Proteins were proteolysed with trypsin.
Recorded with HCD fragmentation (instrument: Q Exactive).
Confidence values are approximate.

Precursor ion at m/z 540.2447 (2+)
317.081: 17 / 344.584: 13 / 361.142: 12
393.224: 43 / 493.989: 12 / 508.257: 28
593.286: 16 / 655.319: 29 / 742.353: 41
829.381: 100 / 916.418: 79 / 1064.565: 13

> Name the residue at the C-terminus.
Residue: arginine (R).

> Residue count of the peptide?
9 residues in total.

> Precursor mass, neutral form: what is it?
Computed: 1078.475 Da. Method: (m/z − 1.00728) × 2.

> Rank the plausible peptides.
YSSSFDAFR
Posterior probability: 99%

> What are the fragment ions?
393.224 y3
508.257 y4
655.319 y5
742.353 y6
829.381 y7
916.418 y8

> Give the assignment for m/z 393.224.
The signal at m/z 393.224 corresponds to y3, namely the last 3 residues (AFR), charge 1+.

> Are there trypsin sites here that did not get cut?
No missed cleavages.

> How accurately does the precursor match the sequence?
Error in ppm: +2.7 (calculated m/z 540.2433).